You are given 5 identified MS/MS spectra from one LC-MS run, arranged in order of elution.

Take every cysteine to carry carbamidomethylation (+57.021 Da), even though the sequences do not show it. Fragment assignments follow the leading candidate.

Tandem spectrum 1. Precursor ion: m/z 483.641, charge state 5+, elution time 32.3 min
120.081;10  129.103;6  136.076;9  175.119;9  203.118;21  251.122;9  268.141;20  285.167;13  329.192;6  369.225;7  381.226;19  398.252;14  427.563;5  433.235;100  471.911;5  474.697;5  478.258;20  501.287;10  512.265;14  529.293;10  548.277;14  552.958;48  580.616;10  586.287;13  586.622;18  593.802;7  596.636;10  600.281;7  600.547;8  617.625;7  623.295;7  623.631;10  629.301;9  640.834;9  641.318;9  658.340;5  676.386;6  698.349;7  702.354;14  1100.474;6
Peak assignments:
y1 175.119
y5 548.277
y7 702.354
y9²⁺ 478.258
y11³⁺ 433.235
y15³⁺ 586.287
y16³⁺ 629.301
b2 285.167
b3 398.252
b4 529.293
b5 658.340
y11-NH3²⁺ 640.834
y12-NH3²⁺ 698.349
b2-NH3 268.141
b3-NH3 381.226
b4-NH3 512.265
b9-NH3 1100.474
y15³⁺ M+1 586.622
Peptide call: QRLMENTEDWRPRPGTGQSR 90%
Matched intensity: 59%
Order not shown by the fragments: Q1-R2, N6-D9, W10-R11, P12-R13, P14-G15, T16-S19

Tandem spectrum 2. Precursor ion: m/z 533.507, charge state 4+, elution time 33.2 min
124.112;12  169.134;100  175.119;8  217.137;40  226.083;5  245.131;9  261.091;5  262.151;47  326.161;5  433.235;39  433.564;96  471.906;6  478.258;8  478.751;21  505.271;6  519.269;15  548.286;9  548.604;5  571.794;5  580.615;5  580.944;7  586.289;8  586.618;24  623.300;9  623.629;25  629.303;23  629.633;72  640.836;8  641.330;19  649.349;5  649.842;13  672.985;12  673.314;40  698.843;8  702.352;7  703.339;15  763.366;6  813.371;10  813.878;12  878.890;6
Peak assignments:
y1 175.119
y2 262.151
y7 703.339
y9²⁺ 478.751
y11²⁺ 649.842
y11³⁺ 433.564
y12³⁺ 471.906
y14³⁺ 548.604
y15³⁺ 586.618
y16³⁺ 629.633
y17³⁺ 673.314
b2 245.131
b12²⁺ 763.366
b15³⁺ 580.944
y10-NH3²⁺ 548.286
y11-H2O²⁺ 640.836
y11-NH3²⁺ 641.330
y12-NH3²⁺ 698.843
a2 217.137
int(ME) 261.091
Peptide call: LMENTEDWRPRPGTGQ(deam)SR 90%
Matched intensity: 59%
Order not shown by the fragments: T5-E6, W8-R9, P10-R11, G13-G15

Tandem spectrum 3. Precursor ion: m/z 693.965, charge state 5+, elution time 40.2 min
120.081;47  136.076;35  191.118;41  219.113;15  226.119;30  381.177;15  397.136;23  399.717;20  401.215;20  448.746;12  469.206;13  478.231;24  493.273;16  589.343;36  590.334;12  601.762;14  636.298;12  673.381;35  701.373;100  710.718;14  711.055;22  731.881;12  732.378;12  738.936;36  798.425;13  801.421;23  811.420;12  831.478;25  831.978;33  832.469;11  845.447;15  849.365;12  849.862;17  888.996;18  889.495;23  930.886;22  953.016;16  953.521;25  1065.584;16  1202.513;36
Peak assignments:
y5 589.343
y7 801.421
y7²⁺ 401.215
y13²⁺ 738.936
y15²⁺ 831.478
y16²⁺ 888.996
y17²⁺ 953.016
y19²⁺ 1065.584
y19³⁺ 710.718
b7 701.373
b8 798.425
b8²⁺ 399.717
a7 673.381
int(PQ) 226.119
int(PPAD) 381.177
int(PQQN(deam)) 469.206
int(PPPAD) 478.231
F immonium 120.081
y19³⁺ M+1 711.055
y15²⁺ M+1 831.978
y16²⁺ M+1 889.495
y17²⁺ M+1 953.521
Peptide call: TARPFGAPPPADSAPQQN(deam)GQPLRPLVPDASKQR 85%
Matched intensity: 65%
Order not shown by the fragments: T1-A7, P9-A14, P15-Q16, G19-Q20, P21-V26, P27-D28, A29-R33

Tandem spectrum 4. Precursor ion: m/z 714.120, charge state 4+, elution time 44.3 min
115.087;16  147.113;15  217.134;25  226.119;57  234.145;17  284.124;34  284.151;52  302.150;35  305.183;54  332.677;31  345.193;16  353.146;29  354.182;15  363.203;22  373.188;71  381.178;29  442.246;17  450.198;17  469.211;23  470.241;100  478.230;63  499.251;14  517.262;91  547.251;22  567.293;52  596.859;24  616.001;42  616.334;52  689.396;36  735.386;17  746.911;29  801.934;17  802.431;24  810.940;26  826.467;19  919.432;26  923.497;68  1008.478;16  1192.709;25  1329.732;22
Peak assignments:
y1 147.113
y2 234.145
y3 305.183
y5 517.262
y6 616.334
y8 826.467
y11 1192.709
y11²⁺ 596.859
y13²⁺ 689.396
y14²⁺ 746.911
y15²⁺ 810.940
y17²⁺ 923.497
y17³⁺ 616.001
b3 302.150
b4 373.188
b5 470.241
b6 567.293
b8 735.386
b11 1008.478
y5-H2O 499.251
y15-H2O²⁺ 801.934
y15-NH3²⁺ 802.431
b10-H2O 919.432
a2 217.134
a4 345.193
a5 442.246
int(PQ) 226.119
int(PAD) 284.124
int(APPP) 363.203
int(PPAD) 381.178
int(PPPAD) 478.230
Peptide call: PFGAPPPADSAPQQN(deam)GQPLRPLVPDASK 98%
Matched intensity: 83%
Order not shown by the fragments: P1-G3, P7-A8, D9-A11, P12-Q13, G16-Q17, P18-R20, P21-L22, P24-D25

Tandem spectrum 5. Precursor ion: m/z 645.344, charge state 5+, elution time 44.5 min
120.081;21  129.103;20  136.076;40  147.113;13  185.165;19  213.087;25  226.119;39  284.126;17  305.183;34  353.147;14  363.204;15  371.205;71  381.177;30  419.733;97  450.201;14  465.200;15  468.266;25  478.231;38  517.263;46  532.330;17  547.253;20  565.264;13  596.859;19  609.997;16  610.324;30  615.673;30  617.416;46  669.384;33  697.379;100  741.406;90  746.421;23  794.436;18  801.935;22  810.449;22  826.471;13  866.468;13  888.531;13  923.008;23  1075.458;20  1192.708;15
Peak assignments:
y1 147.113
y3 305.183
y5 517.263
y8 826.471
y11 1192.708
y11²⁺ 596.859
y14²⁺ 746.421
y15²⁺ 810.449
y17²⁺ 923.008
y17³⁺ 615.673
b3 371.205
y1-H2O 129.103
y15-NH3²⁺ 801.935
b4-NH3²⁺ 226.119
int(PAD) 284.126
int(APPP) 363.204
int(PPAD) 381.177
int(PPPAD) 478.231
int(PPPADS) 565.264
F immonium 120.081
Peptide call: (ac)-TARPFGAPPPADSAPQQNGQPLRPLVPDASK 90%
Matched intensity: 44%
Order not shown by the fragments: T1-R3, P4-A14, P15-Q16, N18-Q20, P21-R23, P24-V26, P27-D28, A29-S30

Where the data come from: The sample analysed here came from Homo sapiens. For digestion, trypsin was used. Spectra were acquired by HCD fragmentation.